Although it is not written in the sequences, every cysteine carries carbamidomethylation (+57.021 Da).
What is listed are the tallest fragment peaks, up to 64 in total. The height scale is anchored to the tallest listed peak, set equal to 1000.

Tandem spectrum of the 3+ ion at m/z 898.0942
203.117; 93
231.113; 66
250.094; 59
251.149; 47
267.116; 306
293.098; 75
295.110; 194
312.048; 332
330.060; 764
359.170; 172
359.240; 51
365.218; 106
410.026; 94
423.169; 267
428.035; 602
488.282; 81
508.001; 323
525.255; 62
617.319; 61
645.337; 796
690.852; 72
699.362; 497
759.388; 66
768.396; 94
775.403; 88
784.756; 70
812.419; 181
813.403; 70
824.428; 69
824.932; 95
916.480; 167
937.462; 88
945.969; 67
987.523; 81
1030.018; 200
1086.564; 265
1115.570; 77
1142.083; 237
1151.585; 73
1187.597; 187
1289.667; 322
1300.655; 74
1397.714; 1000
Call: M(ox)FQLS(ph)VQDIHPGQQAGNKEEAIR
Match confidence: 0.99
Elemental formula: C111H179N34O40PS; Intensity explained: 46%; Cleavages seen: 12 of 22; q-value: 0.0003; Order not shown by the fragments: M1-F2, L4-V6, Q7-D8, I9-H10, G12-Q13, G16-K18, A21-R23
Interpreted peaks: 231.113 (b2-CH4SO+), 251.149 (internal-IH), 267.116 (a2+), 295.110 (b2+), 359.170 (b3-CH4SO+), 359.240 (y3+), 423.169 (b3+), 488.282 (y4+), 617.319 (y5+), 690.852 (y13-NH3++), 699.362 (y13++), 824.428 (y15++), 824.932 (y15++ isotope), 916.480 (y8+), 937.462 (y17-NH3++), 945.969 (y17++), 987.523 (y9+), 1030.018 (y19-H3PO4++), 1086.564 (y20-H3PO4++), 1115.570 (y10+), 1300.655 (y12+), 1397.714 (y13+)

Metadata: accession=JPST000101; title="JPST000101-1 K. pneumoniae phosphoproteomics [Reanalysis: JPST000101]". Sample organism: Klebsiella pneumoniae. Sample conditions: extract: phosphopeptide enrichment. Proteins were subjected to digestion with trypsin. Data were collected on TripleTOF 5600.